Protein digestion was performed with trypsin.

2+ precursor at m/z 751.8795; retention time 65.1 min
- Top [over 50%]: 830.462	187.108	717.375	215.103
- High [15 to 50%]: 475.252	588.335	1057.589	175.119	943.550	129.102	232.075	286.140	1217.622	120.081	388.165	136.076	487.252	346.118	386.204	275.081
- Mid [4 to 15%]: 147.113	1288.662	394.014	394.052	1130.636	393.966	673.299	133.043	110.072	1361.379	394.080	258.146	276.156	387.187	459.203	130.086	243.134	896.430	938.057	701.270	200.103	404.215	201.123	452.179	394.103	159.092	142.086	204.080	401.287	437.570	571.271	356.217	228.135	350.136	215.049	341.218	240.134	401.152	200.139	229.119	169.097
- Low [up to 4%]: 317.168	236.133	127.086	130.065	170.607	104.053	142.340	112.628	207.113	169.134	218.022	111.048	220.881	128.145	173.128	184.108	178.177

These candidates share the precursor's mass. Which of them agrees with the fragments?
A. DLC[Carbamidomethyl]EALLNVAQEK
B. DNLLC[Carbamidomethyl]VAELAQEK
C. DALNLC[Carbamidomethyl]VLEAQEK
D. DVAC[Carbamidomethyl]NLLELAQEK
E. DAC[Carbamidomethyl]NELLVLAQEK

D (DVAC[Carbamidomethyl]NLLELAQEK). Counting the matched b and y ions gives 5 for A, 6 for B, 5 for C, 14 for D and 5 for E.

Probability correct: 0.99
Fragment annotation: 830.46 y7; 187.11 a2; 717.38 y6; 215.10 b2; 475.25 y4; 588.34 y5; 1057.59 y9; 943.55 y8; 129.10 y1-H2O; 232.08 int(AC[Carbamidomethyl]); 286.14 b3; 1217.62 y10; 388.17 int(C[Carbamidomethyl]NL); 346.12 int(AC[Carbamidomethyl]N); 386.20 y3-H2O; 275.08 int(C[Carbamidomethyl]N); 147.11 y1; 1288.66 y11; 673.30 b6; 133.04 immonium C(cam); 258.15 a3; 276.16 y2; 387.19 y3-NH3; 459.20 int(AC[Carbamidomethyl]NL); 130.09 y1-NH3; 243.13 int(LE); 200.10 int(AQ); 404.22 y3; 204.08 int(AC[Carbamidomethyl]-CO); 356.22 int(LLE); 228.14 int(NL); 341.22 int(NLL); 200.14 int(NL-CO)